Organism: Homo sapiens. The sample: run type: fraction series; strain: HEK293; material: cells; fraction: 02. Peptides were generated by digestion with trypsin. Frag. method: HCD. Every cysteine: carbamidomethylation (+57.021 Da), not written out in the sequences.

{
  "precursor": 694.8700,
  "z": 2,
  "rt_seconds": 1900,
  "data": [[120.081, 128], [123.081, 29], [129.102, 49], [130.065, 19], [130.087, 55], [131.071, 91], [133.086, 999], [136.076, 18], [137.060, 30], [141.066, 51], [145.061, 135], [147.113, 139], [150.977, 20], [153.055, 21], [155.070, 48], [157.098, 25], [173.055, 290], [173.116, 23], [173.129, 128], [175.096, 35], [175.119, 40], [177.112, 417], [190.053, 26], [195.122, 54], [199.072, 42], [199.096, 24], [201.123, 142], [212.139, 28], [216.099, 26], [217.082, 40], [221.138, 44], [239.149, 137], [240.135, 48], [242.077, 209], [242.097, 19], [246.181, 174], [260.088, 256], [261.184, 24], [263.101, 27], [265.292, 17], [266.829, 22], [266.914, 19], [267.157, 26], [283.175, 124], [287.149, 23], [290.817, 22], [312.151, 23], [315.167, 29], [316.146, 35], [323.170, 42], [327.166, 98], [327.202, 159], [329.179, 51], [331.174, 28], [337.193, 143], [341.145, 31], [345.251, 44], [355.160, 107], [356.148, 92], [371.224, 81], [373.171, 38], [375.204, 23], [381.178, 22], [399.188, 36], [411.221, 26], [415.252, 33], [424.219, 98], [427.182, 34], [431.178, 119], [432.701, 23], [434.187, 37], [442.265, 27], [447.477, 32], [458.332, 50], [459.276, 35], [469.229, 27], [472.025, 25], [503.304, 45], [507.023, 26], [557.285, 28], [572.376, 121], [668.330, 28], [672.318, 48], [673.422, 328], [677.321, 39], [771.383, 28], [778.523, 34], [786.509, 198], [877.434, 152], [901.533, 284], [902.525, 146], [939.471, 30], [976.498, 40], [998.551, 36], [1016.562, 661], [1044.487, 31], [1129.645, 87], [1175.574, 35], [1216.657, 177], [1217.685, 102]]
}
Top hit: (carb)-ESLDDLTNLVVK
ID confidence: confident
Elemental formula: C59H101N15O23
Theoretical neutral mass: 1387.7195 Da
Error: +4.3 ppm
Intensity explained: 42%
Backbone bonds with an ion: 11 of 11
Species: Homo sapiens
Precursor neutral mass: 1387.725 Da
Order taken from the database: none
Ions assigned: 129.102 -> y1-H2O; 130.087 -> y1-NH3; 145.061 -> a1; 147.113 -> y1; 173.055 -> b1; 242.077 -> b2-H2O; 246.181 -> y2; 260.088 -> b2; 327.202 -> internal NLV; 329.179 -> internal LTN; 345.251 -> y3; 355.160 -> b3-H2O; 373.171 -> b3; 431.178 -> internal SLDD; 442.265 -> y8-H2O++; 458.332 -> y4; 572.376 -> y5; 673.422 -> y6; 786.509 -> y7; 901.533 -> y8; 998.551 -> y9-H2O; 1016.562 -> y9; 1044.487 -> b9; 1129.645 -> y10